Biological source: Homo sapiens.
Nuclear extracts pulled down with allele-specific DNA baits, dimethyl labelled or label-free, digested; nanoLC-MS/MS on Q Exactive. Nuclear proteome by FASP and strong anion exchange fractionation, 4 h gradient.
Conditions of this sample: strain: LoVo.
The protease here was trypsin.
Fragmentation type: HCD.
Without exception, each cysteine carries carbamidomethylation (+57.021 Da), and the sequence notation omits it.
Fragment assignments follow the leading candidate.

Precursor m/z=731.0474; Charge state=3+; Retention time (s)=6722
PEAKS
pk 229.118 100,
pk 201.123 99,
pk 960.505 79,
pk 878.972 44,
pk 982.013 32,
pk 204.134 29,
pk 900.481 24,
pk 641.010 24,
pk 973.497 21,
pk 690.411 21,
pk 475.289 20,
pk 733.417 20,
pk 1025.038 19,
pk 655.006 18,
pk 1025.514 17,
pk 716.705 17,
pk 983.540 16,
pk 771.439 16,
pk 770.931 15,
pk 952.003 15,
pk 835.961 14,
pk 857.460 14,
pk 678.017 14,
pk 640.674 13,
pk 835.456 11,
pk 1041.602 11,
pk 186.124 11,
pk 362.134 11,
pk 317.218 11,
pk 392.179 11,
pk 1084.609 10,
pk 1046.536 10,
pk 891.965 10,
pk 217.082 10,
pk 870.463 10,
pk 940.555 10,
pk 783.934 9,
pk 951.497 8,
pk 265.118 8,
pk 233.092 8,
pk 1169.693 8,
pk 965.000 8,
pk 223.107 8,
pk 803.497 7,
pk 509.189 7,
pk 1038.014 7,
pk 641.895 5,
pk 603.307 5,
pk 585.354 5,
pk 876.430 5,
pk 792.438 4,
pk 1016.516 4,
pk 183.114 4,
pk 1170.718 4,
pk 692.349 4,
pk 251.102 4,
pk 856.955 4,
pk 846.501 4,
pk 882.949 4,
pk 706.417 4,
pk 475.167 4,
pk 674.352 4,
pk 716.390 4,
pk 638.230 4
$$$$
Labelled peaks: 186.12 y2-H2O; 201.12 y4-NH3 2+; 204.13 y2; 217.08 int. SE; 223.11 int. YS-CO; 233.09 int. YS-H2O; 251.10 int. YS; 317.22 y3; 475.17 int. SEEE; 475.29 y5; 509.19 int. EYSE; 585.35 y11 2+; 640.67 y17 3+; 641.01 y17 3+ 13C; 641.90 y12 2+; 690.41 y7; 706.42 y13 2+; 770.93 y14 2+; 771.44 y14 2+ 13C; 803.50 y8; 835.46 y15 2+; 835.96 y15 2+ 13C; 870.46 y16-NH3 2+; 878.97 y16 2+; 940.56 y9; 951.50 y17-H2O 2+; 952.00 y17-NH3 2+; 960.51 y17 2+; 1016.52 y18-NH3 2+; 1025.04 y18 2+; 1041.60 y10; 1169.69 y11
Top hit: (carb)-VEYSEEELKTHISKGTLGK
Conf.: 0.99
Modifications: carbamylation on the N-terminus
Theoretical neutral mass: 2190.1168 Da
Explained intensity: 57%
Cleavages seen: 15 of 18
Protein: X-ray repair cross-complementing protein 6 (XRCC6, P12956)
Neutral mass: 2190.120 Da